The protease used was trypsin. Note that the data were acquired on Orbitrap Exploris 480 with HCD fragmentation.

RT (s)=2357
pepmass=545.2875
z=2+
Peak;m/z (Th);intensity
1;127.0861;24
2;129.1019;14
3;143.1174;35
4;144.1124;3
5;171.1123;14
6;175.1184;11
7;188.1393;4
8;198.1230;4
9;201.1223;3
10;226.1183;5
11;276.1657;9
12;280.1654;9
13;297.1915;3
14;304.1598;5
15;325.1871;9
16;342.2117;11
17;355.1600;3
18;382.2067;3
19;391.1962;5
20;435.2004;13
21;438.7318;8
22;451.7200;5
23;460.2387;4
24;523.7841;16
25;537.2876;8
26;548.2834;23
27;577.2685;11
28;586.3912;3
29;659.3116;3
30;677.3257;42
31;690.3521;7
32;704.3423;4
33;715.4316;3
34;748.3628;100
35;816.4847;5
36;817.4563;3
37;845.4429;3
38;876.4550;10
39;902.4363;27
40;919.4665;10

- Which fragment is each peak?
  m/z 175.12: y1 +R
m/z 304.16: y2 +E
m/z 435.20: y3 +M
m/z 548.28: y4 +L
m/z 677.33: y5 +E
m/z 748.36: y6 +A
m/z 919.47: y7 +K[Carbamyl]
m/z 460.24: y7²⁺
m/z 171.11: b2 +GL
m/z 342.21: b3 +K[Carbamyl]
m/z 659.31: y5-H2O
m/z 902.44: y7-NH3
m/z 451.72: y7-NH3²⁺
m/z 325.19: b3-NH3
m/z 198.12: b4-H2O²⁺
m/z 143.12: a2

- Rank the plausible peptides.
  1) GLK[Carbamyl]AELMER, good

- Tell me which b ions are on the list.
  b2 and b3.

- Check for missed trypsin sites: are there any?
  No missed cleavages.

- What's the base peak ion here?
  m/z 748.3628, ion y6, the last 6 residues (AELMER), charge 1+.